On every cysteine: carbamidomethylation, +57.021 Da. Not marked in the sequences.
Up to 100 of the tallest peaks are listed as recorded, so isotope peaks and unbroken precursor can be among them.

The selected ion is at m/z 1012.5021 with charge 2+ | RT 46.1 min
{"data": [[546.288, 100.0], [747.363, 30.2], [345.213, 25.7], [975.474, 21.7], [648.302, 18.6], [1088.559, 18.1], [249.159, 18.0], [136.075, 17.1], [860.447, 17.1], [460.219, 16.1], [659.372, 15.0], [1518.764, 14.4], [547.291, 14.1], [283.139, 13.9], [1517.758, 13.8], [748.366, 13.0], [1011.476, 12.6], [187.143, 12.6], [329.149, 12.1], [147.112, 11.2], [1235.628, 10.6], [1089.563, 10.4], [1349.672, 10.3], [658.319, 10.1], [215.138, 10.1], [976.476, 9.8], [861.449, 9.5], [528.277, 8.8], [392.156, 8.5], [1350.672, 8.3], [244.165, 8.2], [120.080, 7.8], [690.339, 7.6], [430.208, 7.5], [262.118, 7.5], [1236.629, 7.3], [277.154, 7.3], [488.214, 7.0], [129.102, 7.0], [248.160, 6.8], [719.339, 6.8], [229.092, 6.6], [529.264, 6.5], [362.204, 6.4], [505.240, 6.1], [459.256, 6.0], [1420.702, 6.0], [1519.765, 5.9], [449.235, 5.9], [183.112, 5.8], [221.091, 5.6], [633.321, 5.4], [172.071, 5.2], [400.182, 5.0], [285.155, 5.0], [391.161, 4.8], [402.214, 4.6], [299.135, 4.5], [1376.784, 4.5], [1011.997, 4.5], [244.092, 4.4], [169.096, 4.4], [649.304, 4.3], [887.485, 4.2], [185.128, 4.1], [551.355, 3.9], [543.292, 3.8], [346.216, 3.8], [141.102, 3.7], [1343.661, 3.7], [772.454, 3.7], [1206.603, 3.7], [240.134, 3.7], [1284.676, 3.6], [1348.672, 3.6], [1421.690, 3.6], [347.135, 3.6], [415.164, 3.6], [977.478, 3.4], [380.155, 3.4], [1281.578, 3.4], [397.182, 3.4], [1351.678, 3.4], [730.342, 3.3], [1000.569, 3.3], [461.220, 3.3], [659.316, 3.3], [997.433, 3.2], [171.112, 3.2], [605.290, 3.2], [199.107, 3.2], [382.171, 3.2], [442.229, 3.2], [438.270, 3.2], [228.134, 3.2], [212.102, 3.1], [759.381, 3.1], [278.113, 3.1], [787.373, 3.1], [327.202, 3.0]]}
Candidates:
#1 TLFNEASNM[+15.9949]LDIIPSNTK [confident]
Formula: C87H142N22O31S
Theoretical neutral mass: 2022.9932 Da
Error: -1.8 ppm
Bond coverage: 12 of 17
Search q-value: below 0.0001
Measured neutral mass: 2022.990 Da
Ion assignments: Imm-F (120.080); y1-H2O (129.102); y1 (147.112); a2 (187.143); b2 (215.138); y2 (248.160); PSN internal (299.135); b3 (362.204); FNE internal (391.161); PSNT internal (400.182); y4 (449.235); y5-H2O (528.277); y5-NH3 (529.264); y5 (546.288); y5+i (547.291); b5 (605.290); b6-H2O (658.319); b6-H2O+i (659.316); y6 (659.372); y7 (772.454); y8 (887.485); y9 (1000.569); y12-CH4SO (1284.676); y12 (1348.672)
Further peaks fit a co-eluting peptide: LYGGNPANFLDIGGSSNPTK, 2+, precursor 1011.50. Ions: b2 (277.154); y3 (345.213); y4 (459.256); b5 (505.240); y6 (633.321); y7 (690.339); y8 (747.363); b8 (787.373); y9 (860.447); y10 (975.474); y11 (1088.559); y12 (1235.628); y13 (1349.672); y14 (1420.702); y15 (1517.758)

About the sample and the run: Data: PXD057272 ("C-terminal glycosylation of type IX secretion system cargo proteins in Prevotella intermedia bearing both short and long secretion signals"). Sample: Prevotella intermedia ATCC 25611 = DSM 20706. Sample details: strain: ATCC 25611; medium: brain-heart infusion and tryptic soy broth with hemin, vitamin K and cysteine; time: 24 h growth. The protein sample was treated with trypsin for digestion. Source instrument: Orbitrap Fusion Lumos.